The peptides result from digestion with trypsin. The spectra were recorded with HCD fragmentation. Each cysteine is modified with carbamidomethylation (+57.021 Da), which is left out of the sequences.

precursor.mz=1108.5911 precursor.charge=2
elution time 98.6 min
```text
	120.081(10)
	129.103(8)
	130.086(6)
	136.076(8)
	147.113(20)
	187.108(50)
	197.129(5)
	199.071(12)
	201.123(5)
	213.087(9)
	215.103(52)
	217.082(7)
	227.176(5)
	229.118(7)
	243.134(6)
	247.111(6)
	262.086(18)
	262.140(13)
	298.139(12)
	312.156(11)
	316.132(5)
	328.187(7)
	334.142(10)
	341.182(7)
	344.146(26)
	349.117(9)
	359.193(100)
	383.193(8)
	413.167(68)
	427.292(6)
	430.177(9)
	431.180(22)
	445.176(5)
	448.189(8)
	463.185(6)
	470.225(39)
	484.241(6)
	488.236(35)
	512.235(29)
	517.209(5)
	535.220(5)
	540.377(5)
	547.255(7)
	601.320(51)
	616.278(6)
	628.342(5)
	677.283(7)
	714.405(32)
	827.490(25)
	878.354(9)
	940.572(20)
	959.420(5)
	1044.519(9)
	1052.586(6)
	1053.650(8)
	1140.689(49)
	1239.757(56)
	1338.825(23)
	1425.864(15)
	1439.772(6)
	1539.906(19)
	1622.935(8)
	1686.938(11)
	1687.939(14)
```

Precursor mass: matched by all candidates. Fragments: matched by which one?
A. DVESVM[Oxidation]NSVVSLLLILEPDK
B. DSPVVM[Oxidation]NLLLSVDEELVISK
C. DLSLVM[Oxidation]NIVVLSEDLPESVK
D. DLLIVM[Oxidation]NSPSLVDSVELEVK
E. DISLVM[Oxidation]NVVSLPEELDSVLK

A, which is DVESVM[Oxidation]NSVVSLLLILEPDK.

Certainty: 99%
Ion assignments:
147.113,y1 +K
262.140,y2 +D
359.193,y3 +P
488.236,y4 +E
601.320,y5 +L
714.405,y6 +I
827.490,y7 +L
940.572,y8 +L
1053.650,y9 +L
1140.689,y10 +S
1239.757,y11 +V
1338.825,y12 +V
1425.864,y13 +S
1539.906,y14 +N
1686.938,y15 +M[Oxidation]
215.103,b2 +DV
344.146,b3 +E
431.180,b4 +S
677.283,b6 +VM[Oxidation]
878.354,b8 +NS
129.103,y1-H2O
130.086,y1-NH3
341.182,y3-H2O
470.225,y4-H2O
1622.935,y15-CH4SO
413.167,b4-H2O
512.235,b5-H2O
959.420,b9-H2O
187.108,a2
199.071,int. ES-H2O
201.123,int. SL
213.087,int. PD
217.082,int. ES
227.176,int. LL
229.118,int. VE
243.134,int. LE
247.111,int. VM[Oxidation]
262.086,int. M[Oxidation]N
316.132,int. SVM[Oxidation]-H2O
334.142,int. SVM[Oxidation]
349.117,int. M[Oxidation]NS
427.292,int. SLLL
448.189,int. SVM[Oxidation]N
463.185,int. ESVM[Oxidation]
1687.939,y15 iso1